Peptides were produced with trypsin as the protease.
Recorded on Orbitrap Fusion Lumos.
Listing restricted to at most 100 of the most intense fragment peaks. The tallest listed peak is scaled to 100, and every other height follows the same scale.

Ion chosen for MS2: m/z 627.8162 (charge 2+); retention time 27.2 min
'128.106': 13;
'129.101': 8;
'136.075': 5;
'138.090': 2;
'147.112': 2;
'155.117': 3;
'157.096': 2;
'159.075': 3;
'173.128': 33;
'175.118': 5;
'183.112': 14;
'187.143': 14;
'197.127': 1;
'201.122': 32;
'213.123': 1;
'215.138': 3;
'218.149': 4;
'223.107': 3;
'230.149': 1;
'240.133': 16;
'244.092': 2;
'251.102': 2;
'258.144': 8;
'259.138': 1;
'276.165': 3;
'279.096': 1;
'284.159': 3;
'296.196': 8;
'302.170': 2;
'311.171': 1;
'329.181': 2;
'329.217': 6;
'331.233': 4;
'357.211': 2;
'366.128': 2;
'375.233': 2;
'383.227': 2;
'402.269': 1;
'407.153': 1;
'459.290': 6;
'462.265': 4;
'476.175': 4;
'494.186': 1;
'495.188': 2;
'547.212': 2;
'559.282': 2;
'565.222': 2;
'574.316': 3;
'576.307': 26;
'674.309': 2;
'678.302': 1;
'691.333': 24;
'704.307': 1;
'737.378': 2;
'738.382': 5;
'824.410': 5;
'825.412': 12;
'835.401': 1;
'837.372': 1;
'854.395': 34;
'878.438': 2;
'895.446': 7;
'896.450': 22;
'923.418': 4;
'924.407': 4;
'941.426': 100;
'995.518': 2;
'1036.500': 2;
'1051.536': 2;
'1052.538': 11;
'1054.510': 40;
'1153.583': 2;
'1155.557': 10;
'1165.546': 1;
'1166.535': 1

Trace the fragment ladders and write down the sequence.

Precursor m/z 627.8162, charge 2+, neutral mass 1253.618 Da.

y ladder, read from the C-terminal end, beginning with water plus a proton (19.018):
y1 175.118: +156.100 = R
y2 276.165: +101.047 = T
y3 375.233: +99.068 = V
y4 462.265: +87.032 = S
y5 576.307: +114.042 = N
y6 691.333: +115.026 = D
y7 854.395: +163.062 = Y
y8 941.426: +87.031 = S
y9 1054.510: +113.084 = L/I
y10 1155.557: +101.047 = T
From the final y ion to the full peptide (MH+): 99.07 = V

We match the spectrum to VTISYDNSVTR, calculated mass 1253.625 Da. The ladders do not distinguish L from I.

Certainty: confident, 99%
Peaks accounted for: [(136.08, "imm. Y"), (173.13, "a2"), (175.12, "y1"), (183.11, "b2-H2O"), (187.14, "internal TI-CO"), (197.13, "internal TI-H2O"), (201.12, "b2"), (215.14, "internal TI"), (223.11, "internal SY-CO"), (251.10, "internal SY"), (259.14, "y2-NH3"), (276.17, "y2"), (279.10, "internal YD"), (284.16, "internal TIS-H2O"), (296.20, "b3-H2O"), (302.17, "internal TIS"), (366.13, "internal SYD"), (375.23, "y3"), (383.23, "b4-H2O"), (462.27, "y4"), (559.28, "y5-NH3"), (576.31, "y5"), (674.31, "y6-NH3"), (691.33, "y6"), (837.37, "y7-NH3"), (854.40, "y7"), (923.42, "y8-H2O"), (924.41, "y8-NH3"), (941.43, "y8"), (1036.50, "y9-H2O"), (1054.51, "y9"), (1155.56, "y10")]